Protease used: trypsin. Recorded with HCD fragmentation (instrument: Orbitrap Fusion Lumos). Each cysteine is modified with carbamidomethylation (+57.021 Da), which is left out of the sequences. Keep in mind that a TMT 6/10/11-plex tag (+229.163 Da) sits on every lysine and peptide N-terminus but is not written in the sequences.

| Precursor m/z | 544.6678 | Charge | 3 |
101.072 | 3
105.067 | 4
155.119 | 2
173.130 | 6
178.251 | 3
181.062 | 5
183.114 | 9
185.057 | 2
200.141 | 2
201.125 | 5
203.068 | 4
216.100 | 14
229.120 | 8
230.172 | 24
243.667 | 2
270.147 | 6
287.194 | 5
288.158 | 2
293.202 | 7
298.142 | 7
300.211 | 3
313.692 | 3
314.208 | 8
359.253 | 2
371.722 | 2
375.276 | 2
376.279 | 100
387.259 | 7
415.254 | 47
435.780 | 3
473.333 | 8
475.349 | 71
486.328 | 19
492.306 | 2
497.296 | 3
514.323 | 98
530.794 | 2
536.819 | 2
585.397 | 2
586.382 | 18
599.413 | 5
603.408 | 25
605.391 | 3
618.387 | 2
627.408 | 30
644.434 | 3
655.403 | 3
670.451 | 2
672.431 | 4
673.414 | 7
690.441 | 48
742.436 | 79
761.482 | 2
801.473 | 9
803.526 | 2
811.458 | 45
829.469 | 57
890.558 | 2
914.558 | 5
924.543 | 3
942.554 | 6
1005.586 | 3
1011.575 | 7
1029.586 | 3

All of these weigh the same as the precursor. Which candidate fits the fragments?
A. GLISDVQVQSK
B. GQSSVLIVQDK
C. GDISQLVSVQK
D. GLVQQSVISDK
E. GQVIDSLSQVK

The peptide is GQVIDSLSQVK (E). Matched b and y ions per candidate: 4 for A, 5 for B, 6 for C, 4 for D and 15 for E.

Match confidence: secure, 99%
Peak labels:
- 101.072: Imm-Q
- 173.130: internal-SL-28
- 183.114: internal-SL-18
- 185.057: internal-DS-18
- 201.125: internal-SL
- 203.068: internal-DS
- 216.100: internal-SQ
- 229.120: internal-ID
- 230.172: cleaved tag
- 270.147: internal-SLS-18
- 287.194: b(1)
- 288.158: internal-SLS
- 359.253: y(1)-17
- 376.279: y(1)
- 387.259: a(2)
- 415.254: b(2)
- 475.349: y(2)
- 486.328: a(3)
- 497.296: b(3)-17
- 514.323: b(3)
- 585.397: y(3)-18
- 586.382: y(3)-17
- 599.413: a(4)
- 603.408: y(3)
- 627.408: b(4)
- 672.431: y(4)-18
- 673.414: y(4)-17
- 690.441: y(4)
- 742.436: b(5)
- 801.473: a(6)
- 803.526: y(5)
- 811.458: b(6)-18
- 829.469: b(6)
- 890.558: y(6)
- 914.558: a(7)
- 924.543: b(7)-18
- 942.554: b(7)
- 1005.586: y(7)
- 1011.575: b(8)-18
- 1029.586: b(8)